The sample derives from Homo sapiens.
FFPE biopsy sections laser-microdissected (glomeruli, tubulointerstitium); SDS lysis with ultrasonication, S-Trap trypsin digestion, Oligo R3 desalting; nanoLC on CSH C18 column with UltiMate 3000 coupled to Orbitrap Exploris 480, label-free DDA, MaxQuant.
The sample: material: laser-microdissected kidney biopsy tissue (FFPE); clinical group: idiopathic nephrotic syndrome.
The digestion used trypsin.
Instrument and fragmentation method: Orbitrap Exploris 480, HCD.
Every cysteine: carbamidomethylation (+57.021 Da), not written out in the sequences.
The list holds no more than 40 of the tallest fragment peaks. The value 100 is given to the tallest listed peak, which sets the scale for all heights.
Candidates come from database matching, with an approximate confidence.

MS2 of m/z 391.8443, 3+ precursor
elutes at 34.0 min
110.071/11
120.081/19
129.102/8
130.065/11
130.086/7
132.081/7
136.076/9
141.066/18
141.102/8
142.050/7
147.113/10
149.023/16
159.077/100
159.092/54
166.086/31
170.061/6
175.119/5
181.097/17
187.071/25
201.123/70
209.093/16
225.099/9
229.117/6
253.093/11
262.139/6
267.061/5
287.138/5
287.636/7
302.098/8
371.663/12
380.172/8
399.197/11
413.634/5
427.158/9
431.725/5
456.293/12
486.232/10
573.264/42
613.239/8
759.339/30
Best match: DADLWSSHDK
ID confidence: 99%
Close rivals: -
Modified residues: none
Formula: C50H72N14O19
Calculated monoisotopic mass: 1172.5098 Da
Precursor error: +1.1 ppm
Explained intensity: 68%
Bonds covered: 8 of 9
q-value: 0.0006
Protein match: Serine hydroxymethyltransferase, cytosolic (SHMT1, P34896)
Protein positions: 11-20
Neutral mass: 1172.511 Da
Ion assignments: [(110.07, "imm H"), (129.10, "y1-18"), (130.09, "y1-17"), (147.11, "y1"), (159.08, "a2"), (159.09, "imm W"), (187.07, "b2"), (201.12, "internal-DL-28"), (225.10, "internal-SH"), (229.12, "internal-DL"), (253.09, "internal-HD"), (262.14, "y2"), (287.14, "y5^2"), (302.10, "b3"), (371.66, "y6-17^2"), (380.17, "y6^2"), (399.20, "y3"), (427.16, "internal-SSHD"), (486.23, "y4"), (573.26, "y5"), (759.34, "y6")]